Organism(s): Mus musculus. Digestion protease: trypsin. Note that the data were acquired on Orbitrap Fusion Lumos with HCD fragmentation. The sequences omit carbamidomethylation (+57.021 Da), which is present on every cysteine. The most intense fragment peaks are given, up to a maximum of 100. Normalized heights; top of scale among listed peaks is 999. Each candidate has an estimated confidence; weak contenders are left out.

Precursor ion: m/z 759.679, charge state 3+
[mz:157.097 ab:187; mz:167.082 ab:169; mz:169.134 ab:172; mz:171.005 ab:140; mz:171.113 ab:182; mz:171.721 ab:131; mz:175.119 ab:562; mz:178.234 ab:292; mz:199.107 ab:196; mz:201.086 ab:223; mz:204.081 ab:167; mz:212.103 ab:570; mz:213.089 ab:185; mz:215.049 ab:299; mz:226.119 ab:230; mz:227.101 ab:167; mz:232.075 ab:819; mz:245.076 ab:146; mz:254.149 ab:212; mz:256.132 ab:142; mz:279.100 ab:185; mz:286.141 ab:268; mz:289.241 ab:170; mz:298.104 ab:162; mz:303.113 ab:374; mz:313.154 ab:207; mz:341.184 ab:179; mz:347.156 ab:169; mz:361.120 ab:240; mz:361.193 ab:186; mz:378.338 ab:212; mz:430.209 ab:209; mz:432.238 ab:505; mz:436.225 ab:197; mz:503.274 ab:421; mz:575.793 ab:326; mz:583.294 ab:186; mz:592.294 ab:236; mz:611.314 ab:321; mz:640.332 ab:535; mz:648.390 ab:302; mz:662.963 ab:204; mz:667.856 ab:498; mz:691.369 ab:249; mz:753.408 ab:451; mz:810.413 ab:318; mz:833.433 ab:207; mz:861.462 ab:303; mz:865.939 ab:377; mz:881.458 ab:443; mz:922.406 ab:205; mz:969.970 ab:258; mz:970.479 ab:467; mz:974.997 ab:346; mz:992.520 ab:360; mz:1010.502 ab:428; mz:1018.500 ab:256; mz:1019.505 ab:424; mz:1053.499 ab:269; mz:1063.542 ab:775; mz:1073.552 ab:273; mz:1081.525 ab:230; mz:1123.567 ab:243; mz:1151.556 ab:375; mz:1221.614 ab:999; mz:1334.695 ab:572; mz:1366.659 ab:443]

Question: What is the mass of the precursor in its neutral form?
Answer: It is 2276.015 Da, since (m/z − 1.00728) × 3 gives that value.

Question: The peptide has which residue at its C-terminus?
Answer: Arginine, i.e. R.

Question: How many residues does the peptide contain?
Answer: The peptide is 20 residues long.

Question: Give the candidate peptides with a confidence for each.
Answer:
#1 ACAEQDGILAS(+79.97)AEQLHAAWR | 0.99

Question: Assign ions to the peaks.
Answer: 1221.61 [y11-H3PO4], 232.08 [b2], 1063.54 [y9-H2O], 1334.70 [y12-H3PO4], 175.12 [y1], 640.33 [y5], 432.24 [y3], 667.86 [y12-H3PO4^2], 753.41 [y6], 881.46 [y7], 1010.50 [y8], 503.27 [y4], 303.11 [b3], 992.52 [y8-H2O], 575.79 [y10-H3PO4^2], 611.31 [y11-H3PO4^2], 810.41 [y15-H3PO4^2], 286.14 [internal-DGI], 361.12 [internal-CAE], 201.09 [internal-AE], 361.19 [y2], 171.11 [internal-GI], 204.08 [a2]

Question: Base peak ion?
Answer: The peak at m/z 1221.614 is the ion y11-H3PO4, which here means the last 11 residues (ASAEQLHAAWR), charge 1+ after loss of phosphoric acid.

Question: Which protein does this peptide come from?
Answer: Hyaluronan and proteoglycan link protein 4 (Hapln4, Q80WM4), residues 185 to 204.